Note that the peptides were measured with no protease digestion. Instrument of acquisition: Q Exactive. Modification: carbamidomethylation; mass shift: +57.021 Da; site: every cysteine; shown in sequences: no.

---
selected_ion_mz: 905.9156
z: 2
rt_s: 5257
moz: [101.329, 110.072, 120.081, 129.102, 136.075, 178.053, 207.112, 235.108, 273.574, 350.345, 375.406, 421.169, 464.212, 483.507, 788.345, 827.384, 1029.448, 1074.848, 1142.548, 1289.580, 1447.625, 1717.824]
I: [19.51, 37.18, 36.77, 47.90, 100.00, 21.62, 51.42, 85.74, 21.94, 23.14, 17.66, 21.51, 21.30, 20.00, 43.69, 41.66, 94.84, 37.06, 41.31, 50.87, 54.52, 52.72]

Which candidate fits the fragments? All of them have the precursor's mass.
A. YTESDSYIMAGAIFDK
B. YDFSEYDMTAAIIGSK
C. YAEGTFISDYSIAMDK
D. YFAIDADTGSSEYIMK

It's C: YAEGTFISDYSIAMDK. Matched b and y fragment ions: 0 for A, 0 for B, 6 for C and 0 for D.

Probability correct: 0.90
Assigned peaks:
mz,ion
120.08,immonium F
129.10,y1-H2O
136.08,immonium Y
207.11,a2
235.11,b2
421.17,b4
464.21,y4
827.38,y7
1029.45,y9
1142.55,y10
1289.58,y11